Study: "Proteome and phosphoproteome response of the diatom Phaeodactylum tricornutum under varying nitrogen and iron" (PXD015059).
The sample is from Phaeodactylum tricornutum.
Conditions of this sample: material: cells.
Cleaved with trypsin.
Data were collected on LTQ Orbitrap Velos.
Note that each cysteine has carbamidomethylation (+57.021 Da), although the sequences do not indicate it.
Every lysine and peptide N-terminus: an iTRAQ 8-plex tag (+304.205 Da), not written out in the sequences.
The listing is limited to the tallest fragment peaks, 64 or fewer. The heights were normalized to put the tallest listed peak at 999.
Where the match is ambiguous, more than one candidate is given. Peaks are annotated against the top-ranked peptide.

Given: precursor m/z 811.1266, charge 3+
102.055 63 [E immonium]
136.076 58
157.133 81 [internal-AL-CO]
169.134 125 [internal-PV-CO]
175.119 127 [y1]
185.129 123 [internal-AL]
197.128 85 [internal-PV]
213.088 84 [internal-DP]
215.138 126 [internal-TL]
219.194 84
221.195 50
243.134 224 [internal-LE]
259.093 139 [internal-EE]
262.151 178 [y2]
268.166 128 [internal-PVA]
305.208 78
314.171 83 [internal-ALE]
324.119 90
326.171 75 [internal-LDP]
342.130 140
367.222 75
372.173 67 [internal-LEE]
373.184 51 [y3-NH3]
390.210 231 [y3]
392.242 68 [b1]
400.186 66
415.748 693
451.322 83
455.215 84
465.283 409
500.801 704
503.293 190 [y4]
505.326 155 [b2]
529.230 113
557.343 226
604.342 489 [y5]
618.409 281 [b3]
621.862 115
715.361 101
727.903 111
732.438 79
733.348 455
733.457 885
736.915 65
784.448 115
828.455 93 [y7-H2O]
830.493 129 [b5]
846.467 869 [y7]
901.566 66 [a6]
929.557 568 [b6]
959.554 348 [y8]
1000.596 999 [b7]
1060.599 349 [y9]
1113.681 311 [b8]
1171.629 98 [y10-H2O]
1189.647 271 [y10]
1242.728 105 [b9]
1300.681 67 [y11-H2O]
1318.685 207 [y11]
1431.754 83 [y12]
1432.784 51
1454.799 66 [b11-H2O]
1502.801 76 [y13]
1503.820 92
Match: SLLDPVALEETLLETLQSR (99%)
Error: +2.3 ppm
Matched intensity: 61%
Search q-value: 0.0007
Protein match: RING-type E3 ubiquitin transferase (PHATRDRAFT_48146, B7G654)
Position in protein: 558-576
Species: Phaeodactylum tricornutum